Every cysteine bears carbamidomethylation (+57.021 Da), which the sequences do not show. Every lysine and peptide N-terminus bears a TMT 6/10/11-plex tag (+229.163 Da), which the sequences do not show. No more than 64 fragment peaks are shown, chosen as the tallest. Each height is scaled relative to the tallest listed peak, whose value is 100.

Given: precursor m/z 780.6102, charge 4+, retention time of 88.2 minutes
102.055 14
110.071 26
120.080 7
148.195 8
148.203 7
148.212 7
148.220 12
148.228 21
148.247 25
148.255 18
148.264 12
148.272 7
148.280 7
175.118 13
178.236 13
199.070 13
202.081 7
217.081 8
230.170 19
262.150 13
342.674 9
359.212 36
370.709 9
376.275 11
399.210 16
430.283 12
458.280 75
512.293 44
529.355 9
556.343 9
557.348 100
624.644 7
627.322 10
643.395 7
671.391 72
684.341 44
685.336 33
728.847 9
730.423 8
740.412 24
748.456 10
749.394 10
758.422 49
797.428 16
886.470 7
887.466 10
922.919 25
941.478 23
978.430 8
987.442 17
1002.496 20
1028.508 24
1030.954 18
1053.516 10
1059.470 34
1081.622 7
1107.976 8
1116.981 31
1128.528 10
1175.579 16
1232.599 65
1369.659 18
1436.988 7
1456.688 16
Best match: EVVNSEDGSDCDLSHAFSGSLGDLHSR (prob. 0.99)
Bond coverage: 19 of 26 | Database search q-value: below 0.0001 | Observed mass: 3118.412 Da | Order not shown by the fragments: D10-A16, G19-S20
Annotated peaks: y1 at 175.118, y2 at 262.150, y3 at 399.210, y4 at 512.293, y5 at 627.322, y6 at 684.341, y6 2+ at 342.674, y7 at 797.428, y9 at 941.478, y10 at 1028.508, y11 at 1175.579, y18 2+ at 987.442, y19 2+ at 1030.954, y20 2+ at 1059.470, y21 2+ at 1116.981, b1 at 359.212, b2 at 458.280, b3 at 557.348, b4 at 671.391, b5 at 758.422, b6 at 887.466, b7 at 1002.496, y18-H2O 2+ at 978.430, y21-H2O 2+ at 1107.976, b5-H2O at 740.412, b9-H2O at 1128.528, a2 at 430.283, a3 at 529.355, a4 at 643.395, int(SE-H2O) at 199.070, int(NS) at 202.081, int(SE) at 217.081, immonium E at 102.055, immonium H at 110.071, immonium F at 120.080, tag ion at 230.170

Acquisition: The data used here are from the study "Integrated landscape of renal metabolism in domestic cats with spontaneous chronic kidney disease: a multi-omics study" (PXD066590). The analysed material came from Felis catus. Experimental condition: material: kidney cortex. Digestion was done with trypsin. Instrument | Orbitrap Fusion Lumos.